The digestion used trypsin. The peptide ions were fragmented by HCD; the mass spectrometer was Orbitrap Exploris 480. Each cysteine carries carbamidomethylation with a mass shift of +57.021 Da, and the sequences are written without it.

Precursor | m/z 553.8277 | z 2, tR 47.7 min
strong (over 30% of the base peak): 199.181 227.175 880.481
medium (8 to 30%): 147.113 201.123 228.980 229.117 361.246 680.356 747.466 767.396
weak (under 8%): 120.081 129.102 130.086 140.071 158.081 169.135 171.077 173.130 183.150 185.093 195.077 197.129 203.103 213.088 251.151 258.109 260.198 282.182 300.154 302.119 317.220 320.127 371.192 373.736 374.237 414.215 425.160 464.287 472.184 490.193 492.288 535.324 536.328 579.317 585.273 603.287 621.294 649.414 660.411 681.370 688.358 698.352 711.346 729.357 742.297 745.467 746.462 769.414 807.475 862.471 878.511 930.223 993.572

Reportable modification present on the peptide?
The answer is no.

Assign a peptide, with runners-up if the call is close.
* IILSTSMTLK (confident, 99%)

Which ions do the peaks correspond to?
199.181,a2
880.481,y8
227.175,b2
767.396,y7
201.123,int. LS
147.113,y1
361.246,y3
680.356,y6
129.102,y1-H2O
993.572,y9
260.198,y2
579.317,y5
862.471,y8-H2O
492.288,y4
130.086,y1-NH3
302.119,int. TSM-H2O
320.127,int. TSM
173.130,int. LS-CO

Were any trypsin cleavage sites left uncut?
Count: 0.

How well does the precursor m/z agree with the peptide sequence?
-0.8 ppm, based on a calculated m/z of 553.8281.

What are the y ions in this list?
y1, y2, y3, y4, y5, y6, y7, y8 and y9.

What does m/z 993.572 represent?
m/z 993.572 represents y9, namely the last 9 residues (ILSTSMTLK), charge 1+.